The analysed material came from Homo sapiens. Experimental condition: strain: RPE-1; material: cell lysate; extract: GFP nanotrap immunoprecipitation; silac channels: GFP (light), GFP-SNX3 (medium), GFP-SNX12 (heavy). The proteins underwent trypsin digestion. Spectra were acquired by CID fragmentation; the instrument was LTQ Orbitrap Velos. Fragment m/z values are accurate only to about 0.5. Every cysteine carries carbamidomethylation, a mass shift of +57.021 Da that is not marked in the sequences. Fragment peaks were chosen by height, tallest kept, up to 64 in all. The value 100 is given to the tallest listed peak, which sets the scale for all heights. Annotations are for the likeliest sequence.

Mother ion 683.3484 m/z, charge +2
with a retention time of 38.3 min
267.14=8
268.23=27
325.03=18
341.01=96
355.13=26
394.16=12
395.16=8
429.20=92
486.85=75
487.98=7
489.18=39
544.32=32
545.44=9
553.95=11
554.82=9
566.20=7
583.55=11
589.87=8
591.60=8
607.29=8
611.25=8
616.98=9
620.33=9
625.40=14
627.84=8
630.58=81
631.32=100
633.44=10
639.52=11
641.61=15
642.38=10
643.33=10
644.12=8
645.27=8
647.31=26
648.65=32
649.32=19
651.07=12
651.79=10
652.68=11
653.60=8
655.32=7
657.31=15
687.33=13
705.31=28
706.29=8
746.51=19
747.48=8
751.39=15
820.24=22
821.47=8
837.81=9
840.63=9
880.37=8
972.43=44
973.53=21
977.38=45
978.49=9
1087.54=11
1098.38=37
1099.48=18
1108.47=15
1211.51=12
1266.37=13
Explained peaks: 268.23: y2, 647.31: y5, 746.51: y6, 972.43: y8, 486.85: y8 2+, 1087.54: y9, 544.32: y9 2+, 394.16: b3, 620.33: b5, 1098.38: b9, 1211.51: b10, 747.48: y6 iso1, 973.53: y8 iso1, 1099.48: b9 iso1
ID: YDDPEVQK(+8.01)DIK(+8.01), probability 99%
Modifications: a heavy SILAC label on K8 and a heavy SILAC label on K11 | Formula: C47[13C]12H92N10[15N]4O22 | Calculated monoisotopic mass: 1364.6795 Da | Precursor error: +2.0 ppm | Share of listed intensity explained: 27% | Backbone bonds with an ion: 6 of 10 | Order not fixed by the main ion series: Y1-D2, P4-E5, Q7-D9